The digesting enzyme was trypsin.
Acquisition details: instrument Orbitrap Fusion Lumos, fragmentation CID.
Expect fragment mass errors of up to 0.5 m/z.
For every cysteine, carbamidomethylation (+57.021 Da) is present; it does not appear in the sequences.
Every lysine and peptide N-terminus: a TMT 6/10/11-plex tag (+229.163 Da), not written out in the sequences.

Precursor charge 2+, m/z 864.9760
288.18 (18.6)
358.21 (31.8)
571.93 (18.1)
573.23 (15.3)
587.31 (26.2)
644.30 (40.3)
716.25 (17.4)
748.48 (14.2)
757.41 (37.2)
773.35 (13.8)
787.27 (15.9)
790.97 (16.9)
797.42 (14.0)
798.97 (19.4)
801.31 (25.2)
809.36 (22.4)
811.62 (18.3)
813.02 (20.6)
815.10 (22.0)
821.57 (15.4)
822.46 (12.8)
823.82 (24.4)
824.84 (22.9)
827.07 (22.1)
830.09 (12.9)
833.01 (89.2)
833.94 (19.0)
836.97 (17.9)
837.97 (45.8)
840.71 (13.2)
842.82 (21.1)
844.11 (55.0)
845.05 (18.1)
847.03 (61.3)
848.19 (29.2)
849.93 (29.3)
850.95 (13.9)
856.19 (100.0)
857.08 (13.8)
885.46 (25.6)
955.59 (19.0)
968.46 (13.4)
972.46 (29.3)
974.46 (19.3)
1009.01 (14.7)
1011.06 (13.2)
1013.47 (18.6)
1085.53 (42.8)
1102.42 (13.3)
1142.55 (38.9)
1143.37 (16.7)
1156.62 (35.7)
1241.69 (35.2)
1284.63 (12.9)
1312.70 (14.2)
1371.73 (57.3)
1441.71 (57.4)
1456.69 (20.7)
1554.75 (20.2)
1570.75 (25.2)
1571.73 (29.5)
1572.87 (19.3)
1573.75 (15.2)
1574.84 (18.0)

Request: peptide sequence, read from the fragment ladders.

For precursor m/z 864.9760 and charge 2+: neutral mass 1727.937 Da.

y series, read from the C-terminus, beginning at water plus a proton (19.018):
y2 288.18: +269.16 = a gap consistent with L/I + R
y ion 587.31: +299.13 = a gap consistent with L/I + W
y ion 716.25: +128.94 = E
y ion 972.46: +256.21 = a mass that would fit Q + Q
y ion 1085.53: +113.07 = L/I
y ion 1156.62: +71.09 = A
y ion 1284.63: +128.01 = Q
y ion 1371.73: +87.10 = S
Final y -> MH+: 357.21 = Q with the terminal +229.16

b ladder, read from the N-terminal end, beginning with a proton (1.007):
b1 358.21: +357.20 = Q with the terminal +229.16
b3 573.23: +215.02 = a gap consistent with N + T, or Q + S
b4 644.30: +71.07 = A
b5 757.41: +113.11 = L/I
b6 885.46: +128.05 = Q
b7 1013.47: +128.01 = Q
b8 1142.55: +129.08 = E
b9 1241.69: +99.14 = V
b10 1312.70: +71.01 = A
b11 1441.71: +129.01 = E
b12 1554.75: +113.04 = L/I
Between the last b ion and the whole peptide (MH+ - H2O): 156.18 = R

With a calculated mass of 1727.937 Da, QSQALQQEVAELR is the matched peptide. These steps cannot tell L from I.

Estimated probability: 0.99
Peak assignments: 288.18 -> y2, 358.21 -> b1, 573.23 -> b3, 587.31 -> y5, 644.30 -> b4, 716.25 -> y6, 757.41 -> b5, 856.19 -> p-18(2+), 885.46 -> b6, 972.46 -> y8, 1013.47 -> b7, 1085.53 -> y9, 1142.55 -> b8, 1143.37 -> b8 iso1, 1156.62 -> y10, 1241.69 -> b9, 1284.63 -> y11, 1312.70 -> b10, 1371.73 -> y12, 1441.71 -> b11, 1554.75 -> b12